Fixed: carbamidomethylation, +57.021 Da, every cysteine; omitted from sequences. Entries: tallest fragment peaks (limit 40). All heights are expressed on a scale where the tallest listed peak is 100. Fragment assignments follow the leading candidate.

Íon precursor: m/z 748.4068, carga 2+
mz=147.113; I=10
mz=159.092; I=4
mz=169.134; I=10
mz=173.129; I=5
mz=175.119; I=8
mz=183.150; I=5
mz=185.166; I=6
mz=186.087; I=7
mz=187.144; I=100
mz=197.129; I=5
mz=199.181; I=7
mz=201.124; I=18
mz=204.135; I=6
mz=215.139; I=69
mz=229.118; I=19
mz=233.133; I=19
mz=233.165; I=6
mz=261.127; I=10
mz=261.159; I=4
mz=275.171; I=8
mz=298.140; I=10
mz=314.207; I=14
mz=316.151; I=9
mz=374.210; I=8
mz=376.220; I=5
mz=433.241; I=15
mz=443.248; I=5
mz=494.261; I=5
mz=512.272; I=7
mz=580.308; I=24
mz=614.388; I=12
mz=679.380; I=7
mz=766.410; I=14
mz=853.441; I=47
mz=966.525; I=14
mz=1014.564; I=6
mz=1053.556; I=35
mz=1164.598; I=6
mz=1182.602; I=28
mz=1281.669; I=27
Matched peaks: {"y1": 147.113, "internal SI-CO": 173.129, "a2": 187.144, "b2-H2O": 197.129, "internal SI": 201.124, "y2": 204.135, "b2": 215.139, "internal VE": 229.118, "y3": 275.171, "internal VES-H2O": 298.140, "b3": 314.207, "internal VES": 316.151, "y4": 376.220, "y5": 433.241, "b4": 443.248, "b5-H2O": 512.272, "y6": 580.308, "y7": 679.380, "y8": 766.410, "y9": 853.441, "y10": 966.525, "y11": 1053.556, "y12-H2O": 1164.598, "y12": 1182.602, "y13": 1281.669}
Shortlist:
#1 TIVESISSVFGTAGK (99%)
Modified residues: none | Precursor error: +4.1 ppm | Matched intensity: 81% | Bond coverage: 13 of 14 | Neutral mass: 1494.799 Da | Order not fixed by the main ion series: T1-I2

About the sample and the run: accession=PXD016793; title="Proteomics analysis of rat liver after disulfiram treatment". Organism: Rattus norvegicus. The sample: strain: Sprague-Dawley; material: liver; treatment: disulfiram; dose: 100 mg/kg body weight; medium: standard diet; time: 12 weeks. Digested with trypsin. Spectra were acquired by HCD fragmentation; the instrument was Q Exactive.